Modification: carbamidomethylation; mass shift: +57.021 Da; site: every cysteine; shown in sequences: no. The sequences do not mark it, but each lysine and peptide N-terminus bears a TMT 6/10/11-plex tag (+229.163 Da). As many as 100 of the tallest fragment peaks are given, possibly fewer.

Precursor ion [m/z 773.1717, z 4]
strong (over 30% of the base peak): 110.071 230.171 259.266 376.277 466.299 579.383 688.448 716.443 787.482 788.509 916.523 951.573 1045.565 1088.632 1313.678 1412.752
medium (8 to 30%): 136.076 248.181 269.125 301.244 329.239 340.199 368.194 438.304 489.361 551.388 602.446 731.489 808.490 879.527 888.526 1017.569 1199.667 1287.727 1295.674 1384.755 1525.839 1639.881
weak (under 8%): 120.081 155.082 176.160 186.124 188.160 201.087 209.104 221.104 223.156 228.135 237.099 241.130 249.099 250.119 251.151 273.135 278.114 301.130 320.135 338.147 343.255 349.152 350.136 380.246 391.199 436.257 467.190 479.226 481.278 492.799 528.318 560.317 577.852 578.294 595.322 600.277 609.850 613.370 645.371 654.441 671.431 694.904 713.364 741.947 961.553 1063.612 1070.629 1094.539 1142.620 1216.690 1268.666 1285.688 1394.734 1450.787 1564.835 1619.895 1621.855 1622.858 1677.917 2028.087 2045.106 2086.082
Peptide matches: {"VHIHAEEPGNVLNYAQHYGELIK": 0.99}
Elemental formula: C135[13C]8H219N35[15N]2O39
Calculated mass: 3088.6500 Da
Precursor mass error: +2.5 ppm
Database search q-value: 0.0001
From protein: Protein YloV (yloV, O34751)
Order not fixed by the main ion series: G9-N10
Assigned peaks: {"466.299": "b(2)", "1045.565": "b(7)", "110.071": "imm H", "716.443": "b(4)", "579.383": "b(3)", "788.509": "y(5)", "688.448": "a(4)", "1313.678": "b(10)", "951.573": "y(6)", "916.523": "b(6)", "376.277": "y(1)", "1412.752": "b(11)", "230.171": "intact tag", "787.482": "b(5)", "1088.632": "y(7)", "489.361": "y(2)", "329.239": "b(1)", "269.125": "int(PGN)", "602.446": "y(3)", "1639.881": "b(13)", "1199.667": "y(8)-NH3", "551.388": "a(3)", "136.076": "imm Y", "368.194": "int(PGNV)", "1017.569": "a(7)", "1287.727": "y(9)", "1295.674": "b(10)-H2O", "438.304": "a(2)", "888.526": "a(6)", "731.489": "y(4)", "1384.755": "a(11)", "301.244": "a(1)", "1525.839": "b(12)", "209.104": "int(HA)", "1564.835": "y(11)", "2045.106": "y(16)", "1394.734": "b(11)-H2O", "301.130": "int(HY)", "1285.688": "a(10)", "1142.620": "b(8)", "320.135": "int(HAE-H2O)", "467.190": "int(HAEE)", "273.135": "int(HY-CO)", "1216.690": "y(8)", "1677.917": "y(12)", "278.114": "int(NY)", "155.082": "int(PG)", "228.135": "int(LN)", "223.156": "int(HI-CO)", "481.278": "int(PGNVL)", "1450.787": "y(10)", "595.322": "int(PGNVLN)", "1622.858": "b(13)-NH3", "250.119": "int(NY-CO)", "350.136": "int(YGE)", "2028.087": "y(16)-NH3", "338.147": "int(HAE)", "391.199": "int(LNY)", "1621.855": "b(13)-H2O", "201.087": "int(AE)", "251.151": "int(HI)", "349.152": "int(NYA)", "1070.629": "y(7)-H2O"}

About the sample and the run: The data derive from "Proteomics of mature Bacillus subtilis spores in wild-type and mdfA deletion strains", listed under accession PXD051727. Biological source: Bacillus subtilis PY79. The sample: strain: PY79; material: mature spores; extract: high pH reversed-phase peptide fraction; fraction: 5. Peptides were generated by digestion with trypsin. For these measurements the instrument was Orbitrap Fusion.